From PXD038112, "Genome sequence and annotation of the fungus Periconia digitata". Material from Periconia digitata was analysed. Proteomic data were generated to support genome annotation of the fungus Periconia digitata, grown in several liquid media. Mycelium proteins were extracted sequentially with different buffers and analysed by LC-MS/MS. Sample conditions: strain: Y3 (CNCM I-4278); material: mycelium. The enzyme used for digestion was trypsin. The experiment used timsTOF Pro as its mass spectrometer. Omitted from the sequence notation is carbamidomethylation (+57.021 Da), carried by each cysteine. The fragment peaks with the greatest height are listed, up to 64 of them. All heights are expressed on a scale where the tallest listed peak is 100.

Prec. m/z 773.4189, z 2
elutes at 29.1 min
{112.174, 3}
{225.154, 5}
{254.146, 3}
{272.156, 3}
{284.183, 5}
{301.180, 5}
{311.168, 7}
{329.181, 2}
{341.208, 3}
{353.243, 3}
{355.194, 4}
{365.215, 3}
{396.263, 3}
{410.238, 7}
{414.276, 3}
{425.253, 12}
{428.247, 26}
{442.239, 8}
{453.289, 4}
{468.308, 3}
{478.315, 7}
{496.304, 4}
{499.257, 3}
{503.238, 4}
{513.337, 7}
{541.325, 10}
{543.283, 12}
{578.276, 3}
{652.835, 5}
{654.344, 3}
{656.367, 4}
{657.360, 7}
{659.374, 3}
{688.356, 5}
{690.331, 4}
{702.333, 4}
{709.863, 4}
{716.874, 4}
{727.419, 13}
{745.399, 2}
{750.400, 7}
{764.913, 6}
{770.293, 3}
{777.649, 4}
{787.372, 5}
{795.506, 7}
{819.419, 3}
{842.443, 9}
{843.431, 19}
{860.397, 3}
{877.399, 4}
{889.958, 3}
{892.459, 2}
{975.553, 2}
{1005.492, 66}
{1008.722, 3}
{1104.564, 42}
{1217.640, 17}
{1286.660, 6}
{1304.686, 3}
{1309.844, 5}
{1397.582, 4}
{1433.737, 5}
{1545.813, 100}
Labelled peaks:
- y_4, 442.239
- y_5 +T, 543.283
- y_6 +I, 656.367
- y_7 +A, 727.419
- y_8 +D, 842.443
- y_9 +Y, 1005.492
- y_10 +V, 1104.564
- y_11 +L, 1217.640
- y_12 +S, 1304.686
- y_12 2+, 652.835
- y_13 2+ +A, 688.356
- y_14 2+ +G, 716.874
- b_4, 329.181
- b_6 +LV, 541.325
- b_8 +YD, 819.419
- y_7-H2O 2+, 355.194
- y_12-H2O, 1286.660
- b_4-H2O, 311.168
- a_6, 513.337
- precursor-NH3 2+, 764.913
- precursor, 1545.813
- internal ASL-H2O, 254.146
- internal ASL, 272.156
Possible peptides:
* LGASLVYDAITTGHK (very strong, 99%)
Mass error: +2.2 ppm | Share of listed intensity explained: 62% | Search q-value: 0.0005 | Protein match: Zn(2)-C6 fungal-type domain-containing protein (PDIGIT_LOCUS6376, A0A9W4UBM3) | Location: 522-536 | Measured neutral mass: 1544.823 Da